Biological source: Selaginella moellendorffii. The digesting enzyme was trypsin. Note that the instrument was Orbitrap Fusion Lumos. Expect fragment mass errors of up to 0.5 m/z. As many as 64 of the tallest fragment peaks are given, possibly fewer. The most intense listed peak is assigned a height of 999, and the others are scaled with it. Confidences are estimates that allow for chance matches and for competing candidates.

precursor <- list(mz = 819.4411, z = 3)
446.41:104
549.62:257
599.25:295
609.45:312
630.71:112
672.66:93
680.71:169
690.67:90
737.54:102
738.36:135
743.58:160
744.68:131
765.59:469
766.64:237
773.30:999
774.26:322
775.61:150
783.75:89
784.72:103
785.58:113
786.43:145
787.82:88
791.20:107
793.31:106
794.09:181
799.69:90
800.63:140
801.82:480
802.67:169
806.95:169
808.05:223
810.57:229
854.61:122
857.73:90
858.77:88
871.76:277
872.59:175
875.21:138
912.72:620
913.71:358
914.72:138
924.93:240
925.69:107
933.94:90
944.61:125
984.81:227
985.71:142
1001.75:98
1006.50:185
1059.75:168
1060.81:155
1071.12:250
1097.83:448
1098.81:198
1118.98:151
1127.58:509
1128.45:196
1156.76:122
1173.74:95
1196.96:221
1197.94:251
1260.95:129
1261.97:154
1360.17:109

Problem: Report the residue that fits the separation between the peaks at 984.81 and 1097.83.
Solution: Here the gap is 113.02, a match for leucine or isoleucine (L/I) with its residue mass of 113.08.

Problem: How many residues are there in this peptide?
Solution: The peptide is 22 residues long.

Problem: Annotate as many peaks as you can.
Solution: 446.41 = y4, 599.25 = b11++, 609.45 = y5, 680.71 = y12++, 690.67 = y6-H2O or b13-H2O++, 743.58 = b7, 765.59 = y7, 766.64 = y7 M+1, 773.30 = b14++, 854.61 = b8-NH3, 857.73 = y15++, 871.76 = b8, 872.59 = b8 M+1, 875.21 = b16++, 912.72 = y8, 913.71 = y8 M+1, 924.93 = b17++, 984.81 = b9, 985.71 = b9 M+1, 1006.50 = b18++, 1059.75 = y9, 1097.83 = b10, 1098.81 = b10 M+1, 1127.58 = b20++, 1156.76 = y10-NH3, 1173.74 = y10, 1196.96 = b11, 1260.95 = y11

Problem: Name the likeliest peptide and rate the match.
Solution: VSSDQLLQLIVSNFFGVYEIGK
How sure: 0.99
Other contenders: nothing close

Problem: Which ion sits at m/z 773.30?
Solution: The annotation at m/z 773.30 is b14++, which stands for the first 14 residues (VSSDQLLQLIVSNF), charge 2+.

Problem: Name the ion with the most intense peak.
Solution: m/z 773.30 is b14++: the first 14 residues (VSSDQLLQLIVSNF), charge 2+.

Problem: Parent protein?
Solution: Aminoacyl-transfer RNA synthetases class-II family profile domain-containing protein (SELMODRAFT_448794, D8TA97), residues 228 to 249; the same sequence is also encoded elsewhere (other genes: 1).